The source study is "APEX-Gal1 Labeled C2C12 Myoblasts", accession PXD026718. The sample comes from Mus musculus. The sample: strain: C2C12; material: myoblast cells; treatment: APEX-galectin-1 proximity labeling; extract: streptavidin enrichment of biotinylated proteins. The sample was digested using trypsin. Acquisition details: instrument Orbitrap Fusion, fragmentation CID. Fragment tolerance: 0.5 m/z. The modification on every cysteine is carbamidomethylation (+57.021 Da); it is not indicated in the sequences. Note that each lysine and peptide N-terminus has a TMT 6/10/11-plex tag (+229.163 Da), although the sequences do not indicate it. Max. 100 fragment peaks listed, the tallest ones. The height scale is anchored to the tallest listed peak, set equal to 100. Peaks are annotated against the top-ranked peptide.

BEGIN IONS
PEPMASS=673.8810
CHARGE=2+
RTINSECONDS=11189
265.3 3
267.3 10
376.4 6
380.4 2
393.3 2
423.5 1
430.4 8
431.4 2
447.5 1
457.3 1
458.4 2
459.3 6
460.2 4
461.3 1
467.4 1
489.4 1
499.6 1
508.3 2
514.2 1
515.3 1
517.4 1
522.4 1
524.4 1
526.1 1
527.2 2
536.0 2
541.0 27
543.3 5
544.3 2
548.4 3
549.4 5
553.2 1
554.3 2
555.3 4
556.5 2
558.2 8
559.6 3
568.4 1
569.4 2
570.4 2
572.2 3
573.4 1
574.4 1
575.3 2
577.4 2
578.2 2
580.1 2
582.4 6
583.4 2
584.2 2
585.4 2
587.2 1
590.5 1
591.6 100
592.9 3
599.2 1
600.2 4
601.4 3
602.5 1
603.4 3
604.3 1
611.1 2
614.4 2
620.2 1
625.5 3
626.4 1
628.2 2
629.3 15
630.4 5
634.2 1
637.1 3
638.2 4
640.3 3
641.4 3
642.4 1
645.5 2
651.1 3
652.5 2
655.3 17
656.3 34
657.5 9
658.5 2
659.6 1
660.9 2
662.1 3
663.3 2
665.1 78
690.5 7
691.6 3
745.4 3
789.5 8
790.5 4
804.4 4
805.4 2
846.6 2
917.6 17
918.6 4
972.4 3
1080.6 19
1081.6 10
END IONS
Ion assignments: 267.3 y(2) +TF, 430.4 y(3) +Y, 558.2 y(5) +GA, 804.4 y(7) +FV, 543.3 b(3) +LTV, 690.5 b(4) +F, 789.5 b(5) +V, 917.6 b(7) +GA, 1080.6 b(8) +Y, 665.1 prec-H2O++, 431.4 y(3) 13C, 544.3 b(3) 13C, 691.6 b(4) 13C, 790.5 b(5) 13C, 805.4 y(7) 13C, 918.6 b(7) 13C, 1081.6 b(8) 13C
First choice: LTVFVGAYTF
Posterior probability: 98%
Mods: only the fixed ones
Formula: C64[13C]4H100N11[15N]O16
Precursor mass error: -0.8 ppm
Matched intensity: 34%
Cleavages seen: 5 of 9
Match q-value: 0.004
Protein match: EGF-containing fibulin-like extracellular matrix protein 2 (Efemp2, Q9WVJ9)
Location: 434-443
Taxon: Mus musculus